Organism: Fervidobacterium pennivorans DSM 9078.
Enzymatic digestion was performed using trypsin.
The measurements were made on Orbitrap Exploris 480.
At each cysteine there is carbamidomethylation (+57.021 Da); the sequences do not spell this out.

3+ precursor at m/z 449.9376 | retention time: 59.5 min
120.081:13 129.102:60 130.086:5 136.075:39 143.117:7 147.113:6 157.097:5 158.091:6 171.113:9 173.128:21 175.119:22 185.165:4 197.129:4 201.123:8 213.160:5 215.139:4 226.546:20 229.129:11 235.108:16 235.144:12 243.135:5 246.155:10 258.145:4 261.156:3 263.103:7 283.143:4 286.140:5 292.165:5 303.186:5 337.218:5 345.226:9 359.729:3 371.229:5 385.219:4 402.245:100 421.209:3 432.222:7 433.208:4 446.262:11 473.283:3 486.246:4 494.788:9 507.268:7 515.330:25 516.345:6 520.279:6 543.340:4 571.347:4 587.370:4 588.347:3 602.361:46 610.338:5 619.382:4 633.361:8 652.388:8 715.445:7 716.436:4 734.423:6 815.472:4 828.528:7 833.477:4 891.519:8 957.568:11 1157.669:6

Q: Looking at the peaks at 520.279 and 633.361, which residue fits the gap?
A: Observed 113.082, residue mass 113.084, matched to leucine or isoleucine (L/I).

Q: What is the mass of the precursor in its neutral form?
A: It is 1346.791 Da, since (m/z − 1.00728) × 3 gives that value.

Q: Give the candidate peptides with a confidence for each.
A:
* VYKELLSLGVAR: secure

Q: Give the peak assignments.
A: 129.10: int GV-CO, 136.08: imm Y, 143.12: int LG-CO, 157.10: int GV, 158.09: y1-NH3, 171.11: int LG, 173.13: int LS-CO, 175.12: y1, 201.12: int LS, 215.14: int EL-CO, 229.13: y2-NH3, 235.14: a2, 243.14: int EL, 246.16: y2, 258.15: int KE, 292.17: int YK, 345.23: y3, 371.23: int KEL, 385.22: y4-NH3, 402.25: y4, 421.21: int YKE, 515.33: y5, 520.28: b4, 543.34: y10^2, 602.36: y6, 633.36: b5, 715.45: y7, 815.47: b7-H2O, 828.53: y8, 833.48: b7, 957.57: y9

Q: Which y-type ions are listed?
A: y1, y2, y3, y4, y5, y6, y7, y8, y9 and y10.

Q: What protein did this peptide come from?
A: Flavin-dependent thymidylate synthase (thyX, H9UE68), residues 160 to 171.

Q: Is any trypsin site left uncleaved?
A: Cleavage was missed after K3, for a total of 1.